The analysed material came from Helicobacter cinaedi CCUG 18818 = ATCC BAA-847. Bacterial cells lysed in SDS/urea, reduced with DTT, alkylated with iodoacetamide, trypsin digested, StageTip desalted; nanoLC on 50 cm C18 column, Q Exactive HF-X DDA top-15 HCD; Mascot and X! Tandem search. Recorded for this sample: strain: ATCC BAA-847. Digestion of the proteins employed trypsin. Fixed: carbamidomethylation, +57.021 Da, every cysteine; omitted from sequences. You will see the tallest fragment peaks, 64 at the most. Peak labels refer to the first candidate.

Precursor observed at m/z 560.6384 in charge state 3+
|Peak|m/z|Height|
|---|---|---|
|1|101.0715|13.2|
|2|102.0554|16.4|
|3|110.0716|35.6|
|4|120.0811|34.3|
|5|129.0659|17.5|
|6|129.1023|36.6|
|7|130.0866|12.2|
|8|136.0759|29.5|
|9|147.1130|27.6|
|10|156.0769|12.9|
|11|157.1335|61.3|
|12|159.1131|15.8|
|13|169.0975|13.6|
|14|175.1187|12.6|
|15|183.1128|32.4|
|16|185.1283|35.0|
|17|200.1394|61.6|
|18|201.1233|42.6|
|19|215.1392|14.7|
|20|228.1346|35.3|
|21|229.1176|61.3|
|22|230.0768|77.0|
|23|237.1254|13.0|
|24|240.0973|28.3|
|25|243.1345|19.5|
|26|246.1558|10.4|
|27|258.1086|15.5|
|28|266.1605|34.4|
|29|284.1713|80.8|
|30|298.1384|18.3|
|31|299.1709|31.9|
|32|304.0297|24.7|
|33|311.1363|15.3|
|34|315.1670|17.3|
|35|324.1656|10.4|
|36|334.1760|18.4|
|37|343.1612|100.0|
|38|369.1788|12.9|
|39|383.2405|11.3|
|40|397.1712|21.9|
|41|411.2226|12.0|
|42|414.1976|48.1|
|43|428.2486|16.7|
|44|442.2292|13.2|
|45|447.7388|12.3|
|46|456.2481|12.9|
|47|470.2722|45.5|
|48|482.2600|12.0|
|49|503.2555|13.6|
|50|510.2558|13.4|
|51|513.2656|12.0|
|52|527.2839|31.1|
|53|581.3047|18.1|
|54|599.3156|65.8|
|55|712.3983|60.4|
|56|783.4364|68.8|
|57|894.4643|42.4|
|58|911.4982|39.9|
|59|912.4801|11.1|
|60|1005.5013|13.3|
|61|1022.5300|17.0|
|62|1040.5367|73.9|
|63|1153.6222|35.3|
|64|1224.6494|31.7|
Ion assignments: imm. Q 101.07, imm. E 102.06, imm. H 110.07, y1-H2O 129.10, y1-NH3 130.09, y1 147.11, internal IA-CO 157.13, internal IA 185.13, internal NI-CO 200.14, a2 201.12, internal IE-CO 215.14, internal NI 228.13, b2 229.12, internal DN 230.08, internal EQ-H2O 240.10, internal IE 243.13, internal EQ 258.11, y2-H2O 266.16, y2 284.17, internal NIA 299.17, a3 315.17, internal SVH 324.17, b3 343.16, y3 383.24, internal DNIA 414.20, a4 428.25, internal AIEQ 442.23, y8-NH3++ 447.74, b4 456.25, y4 470.27, b5-NH3 510.26, b5 527.28, y5-H2O 581.30, y5 599.32, y6 712.40, y7 783.44, y8-NH3 894.46, y8 911.50, y9-H2O 1022.53, y9 1040.54, y10 1153.62, y11 1224.65
Best hit: IDNIAIEQAIESVHK, 99%
Modifications: none; Chemical formula: C73H122N20O25; Precursor mass error: +2.6 ppm; Cleavages seen: 13 of 14; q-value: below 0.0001; Observed mass: 1678.893 Da; Order taken from the database: I1-D2